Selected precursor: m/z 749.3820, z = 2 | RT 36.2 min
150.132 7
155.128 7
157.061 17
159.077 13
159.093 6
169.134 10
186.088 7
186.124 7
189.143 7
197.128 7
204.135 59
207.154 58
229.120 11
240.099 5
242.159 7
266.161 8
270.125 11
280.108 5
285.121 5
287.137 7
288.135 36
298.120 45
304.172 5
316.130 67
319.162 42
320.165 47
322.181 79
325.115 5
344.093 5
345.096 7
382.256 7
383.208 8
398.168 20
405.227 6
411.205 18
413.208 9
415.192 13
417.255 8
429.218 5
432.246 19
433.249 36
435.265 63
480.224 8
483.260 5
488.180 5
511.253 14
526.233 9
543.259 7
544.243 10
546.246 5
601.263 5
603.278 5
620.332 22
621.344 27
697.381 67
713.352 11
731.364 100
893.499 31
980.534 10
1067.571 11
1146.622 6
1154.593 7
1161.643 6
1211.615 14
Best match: SAQGSSSPVPSMVQK[+8.0142]
Match confidence: 0.99
Other contenders: none
Formula: C55[13C]6H104N16[15N]2O23S; Monoisotopic mass: 1496.7384 Da; Mass error: +7.3 ppm; Explained intensity: 15%; Cleavages seen: 9 of 14; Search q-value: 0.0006; Protein: Nuclear pore complex protein Nup214 (NUP214, P35658); Taxon: Homo sapiens; Precursor neutral mass: 1496.749 Da
Peak identities: y6+ at 697.381, y8+ at 893.499, y12+ at 1211.615, b2+ at 159.077, y10+ at 1067.571, y9+ at 980.534, y2-NH3+ at 266.161, y1+ at 155.128, b3+ at 287.137, y3+ at 382.256, y11+ at 1154.593

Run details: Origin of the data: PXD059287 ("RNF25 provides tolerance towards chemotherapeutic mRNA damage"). Taxon: Homo sapiens. The sample: strain: HAP1; material: cells; dose: 5 µM; time: 4 hours; extract: diGly (ubiquitin remnant) peptide enrichment. Enzyme: trypsin. The fragmentation method was HCD, and the measurements were made on Q Exactive Plus.